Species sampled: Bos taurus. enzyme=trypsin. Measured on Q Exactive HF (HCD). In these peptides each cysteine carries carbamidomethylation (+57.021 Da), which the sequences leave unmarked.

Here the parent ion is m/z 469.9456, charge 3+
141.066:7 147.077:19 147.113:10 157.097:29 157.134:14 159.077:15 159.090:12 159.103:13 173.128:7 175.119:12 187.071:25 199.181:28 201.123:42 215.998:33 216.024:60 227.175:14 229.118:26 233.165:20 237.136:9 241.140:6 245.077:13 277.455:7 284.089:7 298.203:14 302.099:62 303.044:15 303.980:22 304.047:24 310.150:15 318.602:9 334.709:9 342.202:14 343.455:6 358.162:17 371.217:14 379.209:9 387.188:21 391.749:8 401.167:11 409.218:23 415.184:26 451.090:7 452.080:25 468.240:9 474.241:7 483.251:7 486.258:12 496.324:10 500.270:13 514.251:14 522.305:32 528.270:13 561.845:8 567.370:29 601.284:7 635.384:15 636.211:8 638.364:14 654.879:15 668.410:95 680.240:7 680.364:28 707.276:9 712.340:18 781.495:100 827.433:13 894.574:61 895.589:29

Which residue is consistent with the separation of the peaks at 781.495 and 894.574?
Observed difference: 113.079. Matching residue: leucine or isoleucine (L/I). Residue mass: 113.084.

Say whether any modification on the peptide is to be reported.
No modifications to list.

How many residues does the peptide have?
13 residues in total.

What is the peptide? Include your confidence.
VGEDILITAHVLK, 99%

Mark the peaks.
y1	147.113
b2	157.097
int GED-18	284.089
int GED	302.099
int TAH	310.150
y6^2+	334.709
int DIL	342.202
int EDI	358.162
b4	401.167
int TAHV	409.218
int GEDI	415.184
a5	486.258
y4	496.324
b5	514.251
y10^2+	561.845
y12^2+	654.879
y6	668.410
y7	781.495
y8	894.574